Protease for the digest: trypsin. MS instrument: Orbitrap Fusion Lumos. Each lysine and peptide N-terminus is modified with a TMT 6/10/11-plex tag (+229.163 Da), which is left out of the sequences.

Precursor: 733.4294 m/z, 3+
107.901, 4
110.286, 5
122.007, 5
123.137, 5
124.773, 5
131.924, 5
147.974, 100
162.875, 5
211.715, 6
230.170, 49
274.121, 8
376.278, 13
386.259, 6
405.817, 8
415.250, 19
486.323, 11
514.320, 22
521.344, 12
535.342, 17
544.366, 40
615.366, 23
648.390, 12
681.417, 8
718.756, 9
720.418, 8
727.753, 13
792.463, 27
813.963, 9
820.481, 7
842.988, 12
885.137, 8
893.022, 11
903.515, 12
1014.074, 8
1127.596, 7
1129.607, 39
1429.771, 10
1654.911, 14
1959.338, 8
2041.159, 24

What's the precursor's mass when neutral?
The value is 2197.266 Da, the product of (m/z − 1.00728) and 3.

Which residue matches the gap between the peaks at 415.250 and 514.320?
gap=99.070; residue=valine (V); residue mass=99.068

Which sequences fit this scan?
GQVTPKPEGSSQPAK (0.99)

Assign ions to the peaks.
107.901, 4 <unknown>
110.286, 5 <unknown>
122.007, 5 <unknown>
123.137, 5 <unknown>
124.773, 5 <unknown>
131.924, 5 <unknown>
147.974, 100 <unknown>
162.875, 5 <unknown>
211.715, 6 <unknown>
230.170, 49 <intact tag>
274.121, 8 <unknown>
376.278, 13 <y1>
386.259, 6 <unknown>
405.817, 8 <unknown>
415.250, 19 <b2>
486.323, 11 <a3>
514.320, 22 <b3>
521.344, 12 <unknown>
535.342, 17 <b6^2>
544.366, 40 <y3>
615.366, 23 <b4>
648.390, 12 <b8^2>
681.417, 8 <int(PKPE)>
718.756, 9 <unknown>
720.418, 8 <b10^2>
727.753, 13 <prec-NH3^3>
792.463, 27 <y11^2>
813.963, 9 <unknown>
820.481, 7 <unknown>
842.988, 12 <y12^2>
885.137, 8 <unknown>
893.022, 11 <unknown>
903.515, 12 <y7>
1014.074, 8 <unknown>
1127.596, 7 <unknown>
1129.607, 39 <y9>
1429.771, 10 <unknown>
1654.911, 14 <b12>
1959.338, 8 <unknown>
2041.159, 24 <unknown>